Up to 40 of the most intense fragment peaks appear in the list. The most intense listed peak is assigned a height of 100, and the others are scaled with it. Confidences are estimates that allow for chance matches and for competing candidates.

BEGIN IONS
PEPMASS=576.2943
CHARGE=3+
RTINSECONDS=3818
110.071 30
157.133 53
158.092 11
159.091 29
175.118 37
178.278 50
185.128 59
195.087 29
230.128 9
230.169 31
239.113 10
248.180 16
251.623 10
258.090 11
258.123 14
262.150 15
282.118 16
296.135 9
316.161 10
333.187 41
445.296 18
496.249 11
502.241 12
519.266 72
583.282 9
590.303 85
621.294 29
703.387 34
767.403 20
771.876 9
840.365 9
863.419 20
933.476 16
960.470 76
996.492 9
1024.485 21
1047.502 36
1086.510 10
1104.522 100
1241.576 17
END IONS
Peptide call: LAVTTHGSPC[Carbamidomethyl]LAWASR
How sure: 0.99
Alternative assignments: -
Share of listed intensity explained: 85%
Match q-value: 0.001
Observed mass: 1725.861 Da
Stretches of unproven order: L1-A2, V3-T5
Fragment annotation: 1104.522 -> y10, 590.303 -> y5, 960.470 -> y8, 519.266 -> y4, 185.128 -> b2, 157.133 -> a2, 333.187 -> y3, 175.118 -> y1, 1047.502 -> y9, 703.387 -> y6, 110.071 -> imm(H), 159.091 -> imm(W), 195.087 -> internal HG, 621.294 -> y11^2, 1024.485 -> b10, 863.419 -> y7, 767.403 -> b8, 1241.576 -> y11, 282.118 -> internal HGS, 262.150 -> y2, 258.123 -> internal AW, 502.241 -> y4-NH3, 158.092 -> y1-NH3, 258.090 -> internal PC[Carbamidomethyl], 239.113 -> internal TH, 1086.510 -> y10-H2O, 316.161 -> y3-NH3, 251.623 -> y4-NH3^2, 996.492 -> a10, 296.135 -> internal THG, 230.128 -> internal AW-CO, 771.876 -> y14^2

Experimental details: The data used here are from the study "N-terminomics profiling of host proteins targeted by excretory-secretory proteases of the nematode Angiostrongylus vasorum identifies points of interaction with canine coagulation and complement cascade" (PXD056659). Species listed for the study: Canis lupus familiaris and Angiostrongylus vasorum. Sample details: material: plasma (citrate); health: healthy; tmt channels: Angiostrongylus vasorum ESP-treated and PBS control, 5 dogs each; extract: post-polymer N-terminal peptides (TAILS). The digestion used trypsin. How were the spectra acquired? On Orbitrap Fusion Lumos, using HCD.